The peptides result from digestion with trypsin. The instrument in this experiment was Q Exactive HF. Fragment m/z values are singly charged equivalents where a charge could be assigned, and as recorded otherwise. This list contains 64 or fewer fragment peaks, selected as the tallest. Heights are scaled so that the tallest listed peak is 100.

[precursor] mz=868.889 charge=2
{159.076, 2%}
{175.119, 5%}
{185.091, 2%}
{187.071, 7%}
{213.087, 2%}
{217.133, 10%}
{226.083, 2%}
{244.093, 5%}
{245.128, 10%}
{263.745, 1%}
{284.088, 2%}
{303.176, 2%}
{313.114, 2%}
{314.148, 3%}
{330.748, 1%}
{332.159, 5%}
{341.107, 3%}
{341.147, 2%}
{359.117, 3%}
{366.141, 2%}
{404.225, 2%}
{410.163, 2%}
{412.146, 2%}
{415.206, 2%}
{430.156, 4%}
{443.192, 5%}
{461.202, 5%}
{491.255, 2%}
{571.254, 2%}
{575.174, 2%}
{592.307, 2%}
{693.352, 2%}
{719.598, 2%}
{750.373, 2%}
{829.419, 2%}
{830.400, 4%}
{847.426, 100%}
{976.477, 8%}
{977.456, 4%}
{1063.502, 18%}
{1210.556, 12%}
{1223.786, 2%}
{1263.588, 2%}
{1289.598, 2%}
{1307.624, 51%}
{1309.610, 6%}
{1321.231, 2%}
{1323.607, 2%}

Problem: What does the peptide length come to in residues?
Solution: Residues: 17.

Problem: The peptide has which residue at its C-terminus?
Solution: That is arginine (R).

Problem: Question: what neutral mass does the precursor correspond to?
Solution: 1735.763 Da, from (m/z − 1.00728) × 2.

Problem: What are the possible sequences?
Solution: GEGDAPFSEPGTTSTQR [secure, 99%]

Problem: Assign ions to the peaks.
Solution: y8 at 847.426, y12 at 1307.624, y10 at 1063.502, int. PF-CO at 217.133, int. PF at 245.128, y9 at 976.477, b2 at 187.071, int. PFS at 332.159, int. PFSE at 461.202, b3 at 244.093, y1 at 175.119, b5 at 430.156, y8-NH3 at 830.400, b4 at 359.117, b4-H2O at 341.107, int. PFS-H2O at 314.148, y7 at 750.373, y4 at 491.255, b5-H2O at 412.146, y8-H2O at 829.419, y12-H2O at 1289.598, b3-H2O at 226.083, y5 at 592.307, int. GDAP at 341.147, y3 at 404.225, y6 at 693.352, a2 at 159.076, y2 at 303.176

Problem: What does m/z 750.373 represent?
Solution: Identity of m/z 750.373: y7 - the last 7 residues (GTTSTQR), charge 1+.

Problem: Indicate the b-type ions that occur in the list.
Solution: b2, b3, b4 and b5.

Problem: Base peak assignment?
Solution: The ion y8 gives the peak at m/z 847.426; it corresponds to the last 8 residues (PGTTSTQR), charge 1+.